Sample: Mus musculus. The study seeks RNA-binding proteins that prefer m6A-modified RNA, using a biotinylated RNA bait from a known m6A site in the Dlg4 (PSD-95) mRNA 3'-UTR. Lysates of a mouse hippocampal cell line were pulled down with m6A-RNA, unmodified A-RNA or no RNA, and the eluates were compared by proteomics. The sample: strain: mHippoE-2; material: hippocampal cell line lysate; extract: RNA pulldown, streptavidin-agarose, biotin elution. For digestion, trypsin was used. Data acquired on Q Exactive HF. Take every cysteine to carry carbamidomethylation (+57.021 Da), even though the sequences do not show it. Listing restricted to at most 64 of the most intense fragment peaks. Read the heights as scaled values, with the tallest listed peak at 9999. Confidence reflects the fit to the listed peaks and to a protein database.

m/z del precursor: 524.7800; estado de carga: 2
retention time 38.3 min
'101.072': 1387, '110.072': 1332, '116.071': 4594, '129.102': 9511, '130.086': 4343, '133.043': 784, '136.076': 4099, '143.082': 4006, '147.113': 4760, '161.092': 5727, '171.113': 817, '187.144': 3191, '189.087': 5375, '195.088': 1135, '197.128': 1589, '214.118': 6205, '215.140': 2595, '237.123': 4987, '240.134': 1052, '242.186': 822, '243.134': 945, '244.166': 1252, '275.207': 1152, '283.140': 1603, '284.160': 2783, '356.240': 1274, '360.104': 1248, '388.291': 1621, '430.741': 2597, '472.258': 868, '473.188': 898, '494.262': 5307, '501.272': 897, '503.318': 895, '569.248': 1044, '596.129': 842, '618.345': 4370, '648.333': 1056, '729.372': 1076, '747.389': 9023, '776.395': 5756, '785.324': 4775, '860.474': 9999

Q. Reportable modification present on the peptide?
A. No modification to report.

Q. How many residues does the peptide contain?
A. 9 residues.

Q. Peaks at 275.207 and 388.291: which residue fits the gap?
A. gap=113.084; residue=leucine or isoleucine (L/I); residue mass=113.084

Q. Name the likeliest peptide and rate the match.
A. STIEDDLKK [very high]

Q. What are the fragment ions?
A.
* 129.10 = y1-H2O
* 130.09 = y1-NH3
* 147.11 = y1
* 161.09 = a2
* 187.14 = internal TI-CO
* 189.09 = b2
* 197.13 = internal TI-H2O
* 215.14 = internal TI
* 242.19 = internal LK
* 243.13 = internal IE
* 275.21 = y2
* 284.16 = b3-H2O
* 360.10 = internal EDD
* 388.29 = y3
* 430.74 = y7^2
* 472.26 = y8-H2O^2
* 473.19 = internal IEDD
* 503.32 = y4
* 618.35 = y5
* 729.37 = y6-H2O
* 747.39 = y6
* 860.47 = y7

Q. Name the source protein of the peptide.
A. Signal-induced proliferation-associated 1-like protein 3 (Sipa1l3, G3X9J0), residues 1502 to 1510.

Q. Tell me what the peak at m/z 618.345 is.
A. The identity of the m/z 618.345 peak is y5: the last 5 residues (DDLKK), charge 1+.

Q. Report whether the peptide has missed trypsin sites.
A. 1, C-terminal to K8.

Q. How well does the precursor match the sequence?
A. Since the calculated m/z is 524.7797, the error works out to +0.6 ppm.